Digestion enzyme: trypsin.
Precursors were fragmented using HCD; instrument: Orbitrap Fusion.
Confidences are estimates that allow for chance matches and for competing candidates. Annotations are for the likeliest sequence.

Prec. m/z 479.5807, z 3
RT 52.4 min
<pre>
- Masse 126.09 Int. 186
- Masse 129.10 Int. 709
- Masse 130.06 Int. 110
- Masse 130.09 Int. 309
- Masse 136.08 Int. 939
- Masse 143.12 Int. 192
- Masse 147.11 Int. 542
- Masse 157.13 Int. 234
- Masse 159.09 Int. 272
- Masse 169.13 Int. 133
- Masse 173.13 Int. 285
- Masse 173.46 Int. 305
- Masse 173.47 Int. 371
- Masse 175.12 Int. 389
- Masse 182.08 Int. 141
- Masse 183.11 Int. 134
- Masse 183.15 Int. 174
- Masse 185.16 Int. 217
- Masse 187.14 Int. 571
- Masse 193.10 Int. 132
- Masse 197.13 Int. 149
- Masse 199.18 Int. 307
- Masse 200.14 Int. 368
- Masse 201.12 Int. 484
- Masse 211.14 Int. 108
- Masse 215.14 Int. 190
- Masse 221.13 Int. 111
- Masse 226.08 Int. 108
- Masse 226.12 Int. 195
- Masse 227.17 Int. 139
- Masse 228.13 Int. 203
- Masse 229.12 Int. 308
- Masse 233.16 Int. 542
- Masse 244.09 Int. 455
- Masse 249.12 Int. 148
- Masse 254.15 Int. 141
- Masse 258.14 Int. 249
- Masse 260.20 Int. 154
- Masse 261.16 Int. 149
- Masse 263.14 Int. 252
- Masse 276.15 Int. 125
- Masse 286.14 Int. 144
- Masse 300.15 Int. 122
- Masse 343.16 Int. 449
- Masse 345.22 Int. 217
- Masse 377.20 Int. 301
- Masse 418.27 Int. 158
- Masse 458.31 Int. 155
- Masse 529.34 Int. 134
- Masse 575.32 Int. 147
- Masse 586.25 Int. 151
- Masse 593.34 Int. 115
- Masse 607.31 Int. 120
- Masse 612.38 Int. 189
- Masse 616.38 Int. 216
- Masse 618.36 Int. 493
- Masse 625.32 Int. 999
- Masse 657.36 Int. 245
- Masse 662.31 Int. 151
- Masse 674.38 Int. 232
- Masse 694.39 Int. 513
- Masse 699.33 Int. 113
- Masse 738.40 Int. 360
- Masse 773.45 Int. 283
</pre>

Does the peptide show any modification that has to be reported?
No, nothing to report.

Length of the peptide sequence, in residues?
It has 12 residues.

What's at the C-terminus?
The residue is lysine (K).

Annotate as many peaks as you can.
147.11 is y1 +K, 276.15 is y2 +E, 377.20 is y3 +T, 625.32 is y5 +FT, 738.40 is y6 +I, 244.09 is b2 +NE, 343.16 is b3 +V, 586.25 is b5 +DQ, 699.33 is b6 +L, 129.10 is y1-H2O, 130.09 is y1-NH3, 258.14 is y2-H2O, 607.31 is y5-H2O, 226.08 is b2-H2O

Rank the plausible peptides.
NEVDQLIFTTEK (prob. 99%)